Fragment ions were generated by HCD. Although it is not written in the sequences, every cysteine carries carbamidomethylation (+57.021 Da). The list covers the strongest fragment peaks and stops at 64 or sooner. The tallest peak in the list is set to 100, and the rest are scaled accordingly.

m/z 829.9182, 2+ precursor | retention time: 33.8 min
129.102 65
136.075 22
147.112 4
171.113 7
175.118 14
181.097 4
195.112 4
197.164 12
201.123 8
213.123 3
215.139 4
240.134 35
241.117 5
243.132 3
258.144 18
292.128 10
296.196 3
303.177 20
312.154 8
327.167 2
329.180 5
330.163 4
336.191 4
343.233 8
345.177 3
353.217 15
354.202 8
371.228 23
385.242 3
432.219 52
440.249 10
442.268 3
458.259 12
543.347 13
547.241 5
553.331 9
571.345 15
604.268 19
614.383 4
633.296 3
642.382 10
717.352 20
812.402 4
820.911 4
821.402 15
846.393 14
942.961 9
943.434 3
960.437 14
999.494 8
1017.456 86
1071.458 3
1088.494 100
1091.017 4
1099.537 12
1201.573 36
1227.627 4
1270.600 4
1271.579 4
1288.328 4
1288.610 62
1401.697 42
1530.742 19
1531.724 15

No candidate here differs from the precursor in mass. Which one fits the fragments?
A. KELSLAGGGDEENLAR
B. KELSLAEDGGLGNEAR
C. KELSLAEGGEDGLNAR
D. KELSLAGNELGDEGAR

Choice D, KELSLAGNELGDEGAR.

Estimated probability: 0.99
Explained peaks:
171.11 internal-LG
175.12 y1
201.12 internal-LS
215.14 internal-EL-CO
240.13 b2-H2O
241.12 b2-NH3
243.13 internal-EL
258.14 b2
303.18 y3
312.15 internal-ELS-H2O
329.18 internal-SLAG
330.16 internal-ELS
343.23 a3
353.22 b3-H2O
354.20 b3-NH3
371.23 b3
385.24 internal-LSLA
432.22 y4
440.25 b4-H2O
458.26 b4
543.35 a5
547.24 y5
553.33 b5-H2O
571.35 b5
604.27 y6
614.38 a6
642.38 b6
717.35 y7
820.91 parent-H2O^2
821.40 parent-NH3^2
846.39 y8
960.44 y9
1017.46 y10
1071.46 y11-NH3
1088.49 y11
1201.57 y12
1227.63 b12
1270.60 y13-H2O
1271.58 y13-NH3
1288.61 y13
1401.70 y14
1530.74 y15